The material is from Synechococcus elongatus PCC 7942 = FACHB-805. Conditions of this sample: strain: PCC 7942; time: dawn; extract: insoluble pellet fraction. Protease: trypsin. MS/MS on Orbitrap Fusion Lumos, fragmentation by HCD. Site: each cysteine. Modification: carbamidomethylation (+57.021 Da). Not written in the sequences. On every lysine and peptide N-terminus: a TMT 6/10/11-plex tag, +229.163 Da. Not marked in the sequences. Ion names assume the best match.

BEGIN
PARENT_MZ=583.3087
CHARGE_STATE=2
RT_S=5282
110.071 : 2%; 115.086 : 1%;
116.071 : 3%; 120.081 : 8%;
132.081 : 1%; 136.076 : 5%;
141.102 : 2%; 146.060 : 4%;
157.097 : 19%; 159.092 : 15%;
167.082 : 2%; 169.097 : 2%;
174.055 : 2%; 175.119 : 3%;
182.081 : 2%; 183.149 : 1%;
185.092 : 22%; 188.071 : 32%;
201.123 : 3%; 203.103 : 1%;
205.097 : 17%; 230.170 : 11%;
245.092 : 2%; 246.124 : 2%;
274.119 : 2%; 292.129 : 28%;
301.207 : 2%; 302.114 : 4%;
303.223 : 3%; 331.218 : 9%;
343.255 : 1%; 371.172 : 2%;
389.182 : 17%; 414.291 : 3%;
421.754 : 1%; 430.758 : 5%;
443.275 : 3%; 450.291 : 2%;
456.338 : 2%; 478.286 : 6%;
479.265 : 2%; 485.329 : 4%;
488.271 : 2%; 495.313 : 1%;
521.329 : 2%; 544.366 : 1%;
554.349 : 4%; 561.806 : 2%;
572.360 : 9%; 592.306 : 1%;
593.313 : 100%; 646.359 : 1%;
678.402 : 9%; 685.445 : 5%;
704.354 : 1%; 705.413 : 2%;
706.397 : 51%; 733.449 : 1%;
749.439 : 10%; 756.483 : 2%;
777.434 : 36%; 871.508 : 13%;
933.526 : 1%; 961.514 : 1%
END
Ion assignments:
  205.097 y(1)
  292.129 y(2)
  389.182 y(3)
  331.218 b(1)
  478.286 b(2)
  593.313 b(3)
  706.397 b(4)
  777.434 b(5)
  961.514 b(7)
  274.119 y(2)-H2O
  371.172 y(3)-H2O
  303.223 a(1)
  450.291 a(2)
  678.402 a(4)
  749.439 a(5)
  933.526 a(7)
  141.102 internal-AP-CO
  157.097 internal-PS-CO
  167.082 internal-PS-H2O
  169.097 internal-AP
  185.092 internal-PS
  120.081 imm. F
  159.092 imm. W
  230.170 tag ion
Sequence: TFDLAPSW
Confidence: 0.99
Other possibilities: none in contention
Explained intensity: 72%; Neutral mass: 1164.603 Da; Order not shown by the fragments: none